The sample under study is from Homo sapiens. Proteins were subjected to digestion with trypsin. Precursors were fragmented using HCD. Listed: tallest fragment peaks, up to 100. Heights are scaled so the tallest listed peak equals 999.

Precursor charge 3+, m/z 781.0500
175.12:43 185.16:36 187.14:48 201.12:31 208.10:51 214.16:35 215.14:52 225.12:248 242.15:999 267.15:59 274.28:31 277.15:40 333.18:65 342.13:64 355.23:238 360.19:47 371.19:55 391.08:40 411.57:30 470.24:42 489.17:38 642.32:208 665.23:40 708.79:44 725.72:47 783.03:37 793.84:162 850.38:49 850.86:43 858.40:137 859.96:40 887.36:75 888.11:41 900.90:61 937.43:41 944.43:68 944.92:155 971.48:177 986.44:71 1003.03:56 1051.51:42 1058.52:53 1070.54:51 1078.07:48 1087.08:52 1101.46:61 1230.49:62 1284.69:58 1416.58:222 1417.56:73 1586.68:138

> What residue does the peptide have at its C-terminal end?
K = lysine.

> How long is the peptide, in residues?
21 amino acid residues.

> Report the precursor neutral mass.
Neutral mass: 2340.128 Da; formula: (m/z − 1.00728) × 3.

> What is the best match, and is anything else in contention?
LQLVSTLGLGEEDVC[+57.0215]QEHGEK (confident, 99%)

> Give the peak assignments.
187.14 internal TL-CO, 214.16 a2, 215.14 internal TL, 225.12 b2-NH3, 242.15 b2, 333.18 y3, 355.23 b3, 470.24 y4, 708.79 y12(2+), 793.84 y14(2+), 850.38 y15(2+), 887.36 y7, 900.90 y16(2+), 944.43 y17(2+), 986.44 y8, 1101.46 y9, 1230.49 y10, 1416.58 y12, 1586.68 y14

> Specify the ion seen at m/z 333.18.
m/z 333.18 corresponds to y3, i.e. the last 3 residues (GEK), charge 1+.

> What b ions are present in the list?
b2 and b3.